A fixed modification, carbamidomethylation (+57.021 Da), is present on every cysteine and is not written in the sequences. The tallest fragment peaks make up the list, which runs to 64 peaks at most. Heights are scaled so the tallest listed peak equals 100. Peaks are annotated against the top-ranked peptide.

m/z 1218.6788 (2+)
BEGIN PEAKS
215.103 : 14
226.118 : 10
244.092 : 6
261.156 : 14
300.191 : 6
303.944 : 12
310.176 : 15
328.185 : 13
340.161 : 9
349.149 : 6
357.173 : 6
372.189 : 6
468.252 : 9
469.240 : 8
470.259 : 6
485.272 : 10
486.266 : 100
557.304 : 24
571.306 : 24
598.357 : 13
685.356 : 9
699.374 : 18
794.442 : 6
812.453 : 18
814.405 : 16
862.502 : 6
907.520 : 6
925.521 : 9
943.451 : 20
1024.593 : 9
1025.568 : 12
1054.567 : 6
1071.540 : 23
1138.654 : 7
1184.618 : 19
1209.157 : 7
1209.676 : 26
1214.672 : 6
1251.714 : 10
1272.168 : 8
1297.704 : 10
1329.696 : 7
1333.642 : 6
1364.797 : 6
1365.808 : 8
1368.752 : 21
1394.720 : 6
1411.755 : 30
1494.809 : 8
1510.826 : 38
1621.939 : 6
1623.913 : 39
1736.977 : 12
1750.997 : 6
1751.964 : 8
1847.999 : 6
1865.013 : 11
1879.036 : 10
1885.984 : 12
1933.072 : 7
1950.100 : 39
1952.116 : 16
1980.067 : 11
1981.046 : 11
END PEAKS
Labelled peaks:
* 215.103 = b2
* 226.118 = PQ internal
* 244.092 = DQ internal
* 261.156 = y2
* 300.191 = a3
* 310.176 = b3-H2O
* 328.185 = b3
* 340.161 = PQN internal
* 357.173 = DQL internal
* 372.189 = y3-NH3
* 468.252 = y4-H2O
* 469.240 = y4-NH3
* 470.259 = DQLI internal
* 485.272 = LKDQ internal
* 486.266 = y4
* 557.304 = y5
* 571.306 = b5
* 685.356 = y6
* 699.374 = b6
* 794.442 = b7-H2O
* 812.453 = b7
* 814.405 = y7
* 907.520 = b8-H2O
* 925.521 = b8
* 943.451 = y8
* 1024.593 = b9
* 1071.540 = y9
* 1184.618 = y10
* 1209.676 = p-H2O^2
* 1297.704 = y11
* 1365.808 = b12
* 1394.720 = y12-H2O
* 1494.809 = y13-NH3
* 1751.964 = b15
* 1847.999 = y16-H2O
* 1933.072 = b17-H2O
* 1981.046 = y17
Peptide candidates:
#1 [+42.0106]-ATLKDQLIVDLLKEEQAPQNK (confidence 90%)
Formula: C107H182N28O36; Bonds covered: 17 of 20; Order not fixed by the main ion series: A1-T2, P18-Q19, N20-K21

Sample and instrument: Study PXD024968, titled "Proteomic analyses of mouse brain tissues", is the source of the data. The sample analysed here came from Mus musculus. The enzyme used for digestion was trypsin. Acquisition details: instrument Q Exactive HF, fragmentation HCD.